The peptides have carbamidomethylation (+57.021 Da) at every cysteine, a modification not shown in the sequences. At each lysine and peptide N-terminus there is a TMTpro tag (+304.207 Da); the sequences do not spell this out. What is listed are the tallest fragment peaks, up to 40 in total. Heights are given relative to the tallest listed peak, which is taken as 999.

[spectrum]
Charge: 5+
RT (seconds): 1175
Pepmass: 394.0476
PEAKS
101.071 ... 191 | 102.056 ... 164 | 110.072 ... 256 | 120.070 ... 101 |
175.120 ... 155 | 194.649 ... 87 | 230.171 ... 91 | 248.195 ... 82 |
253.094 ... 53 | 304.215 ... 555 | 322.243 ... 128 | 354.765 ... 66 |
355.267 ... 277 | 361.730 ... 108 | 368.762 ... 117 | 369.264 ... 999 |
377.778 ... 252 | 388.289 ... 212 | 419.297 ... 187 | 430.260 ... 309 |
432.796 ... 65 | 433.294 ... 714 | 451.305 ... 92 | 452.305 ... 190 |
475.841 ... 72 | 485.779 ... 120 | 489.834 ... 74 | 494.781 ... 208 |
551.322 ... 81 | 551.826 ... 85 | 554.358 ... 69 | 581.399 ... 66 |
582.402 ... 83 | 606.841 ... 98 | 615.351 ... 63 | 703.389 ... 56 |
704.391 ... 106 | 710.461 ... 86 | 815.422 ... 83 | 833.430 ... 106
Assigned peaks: 175.120 y1 +R; 304.215 y2++ +K; 361.730 y3++ +D; 430.260 y4++ +H; 494.781 y5++ +E; 551.322 y6++ +I; 615.351 y7++ +Q; 369.264 b1++ +K; 433.294 b2++ +Q; 489.834 b3++ +I; 554.358 b4++ +E; 485.779 y5-H2O++; 606.841 y7-NH3++; 253.094 internal HD; 101.071 Imm-Q; 102.056 Imm-E; 110.072 Imm-H; 551.826 y6++ isotope
Peptide call: KQIEHDKR [very high]
PTMs: only the fixed ones; Elemental formula: C68[13C]21H151N19[15N]6O23; Theoretical neutral mass: 1965.1941 Da; Precursor error: +3.8 ppm; Intensity explained: 62%; Bonds covered: 7 of 7; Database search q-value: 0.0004; Measured neutral mass: 1965.202 Da; Residues whose order the peaks leave open: none

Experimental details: The sample was sourced from Mus musculus. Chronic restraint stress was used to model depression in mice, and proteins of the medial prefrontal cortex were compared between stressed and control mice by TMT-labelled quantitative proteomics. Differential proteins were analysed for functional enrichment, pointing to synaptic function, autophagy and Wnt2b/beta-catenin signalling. Recorded for this sample: material: medial prefrontal cortex. Enzyme: trypsin. The instrument was Orbitrap Fusion Lumos.